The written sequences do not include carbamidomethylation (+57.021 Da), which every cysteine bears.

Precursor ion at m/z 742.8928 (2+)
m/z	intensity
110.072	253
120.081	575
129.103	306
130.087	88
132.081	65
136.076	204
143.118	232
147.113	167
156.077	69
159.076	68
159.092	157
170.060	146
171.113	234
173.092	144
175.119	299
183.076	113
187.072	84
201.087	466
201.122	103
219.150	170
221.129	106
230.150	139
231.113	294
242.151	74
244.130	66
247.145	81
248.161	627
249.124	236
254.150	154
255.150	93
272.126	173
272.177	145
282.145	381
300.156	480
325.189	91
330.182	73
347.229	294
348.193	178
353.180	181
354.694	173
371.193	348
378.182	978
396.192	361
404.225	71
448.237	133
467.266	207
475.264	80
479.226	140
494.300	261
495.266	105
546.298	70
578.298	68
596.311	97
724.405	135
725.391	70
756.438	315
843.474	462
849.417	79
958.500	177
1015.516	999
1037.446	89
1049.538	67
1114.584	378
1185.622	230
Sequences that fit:
#1 EAVAVGDSPLAAAGTR (confidence 99%)
Molecular formula: C62H105N19O23
Monoisotopic mass: 1483.7631 Da
Explained intensity: 39%
Backbone bonds with an ion: 11 of 15
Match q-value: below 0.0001
Precursor neutral mass: 1483.771 Da
Peaks accounted for:
110.072	253	unknown
120.081	575	unknown
129.103	306	unknown
130.087	88	unknown
132.081	65	unknown
136.076	204	unknown
143.118	232	unknown
147.113	167	unknown
156.077	69	unknown
159.076	68	unknown
159.092	157	unknown
170.060	146	unknown
171.113	234	unknown
173.092	144	a2
175.119	299	y1
183.076	113	b2-H2O
187.072	84	unknown
201.087	466	b2
201.122	103	unknown
219.150	170	unknown
221.129	106	unknown
230.150	139	unknown
231.113	294	unknown
242.151	74	internal-AVA
244.130	66	unknown
247.145	81	unknown
248.161	627	unknown
249.124	236	unknown
254.150	154	unknown
255.150	93	unknown
272.126	173	internal-VGD
272.177	145	unknown
282.145	381	b3-H2O
300.156	480	b3
325.189	91	unknown
330.182	73	unknown
347.229	294	unknown
348.193	178	unknown
353.180	181	b4-H2O
354.694	173	unknown
371.193	348	b4
378.182	978	unknown
396.192	361	unknown
404.225	71	y4
448.237	133	unknown
467.266	207	unknown
475.264	80	y5
479.226	140	unknown
494.300	261	unknown
495.266	105	unknown
546.298	70	y6
578.298	68	unknown
596.311	97	unknown
724.405	135	unknown
725.391	70	unknown
756.438	315	y8
843.474	462	y9
849.417	79	unknown
958.500	177	y10
1015.516	999	y11
1037.446	89	unknown
1049.538	67	unknown
1114.584	378	y12
1185.622	230	y13

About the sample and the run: Species: Streptomyces peucetius subsp. caesius. Biomass lysed in SDS buffer, chloroform-methanol precipitation, RapiGest, DTT/iodoacetamide, trypsin digestion, StageTip C18 desalting; nanoLC (HSS T3 C18) on Q Exactive HF, positive DDA, MaxQuant LFQ. The protein sample was treated with trypsin for digestion. How were the spectra acquired? On Q Exactive HF, using HCD.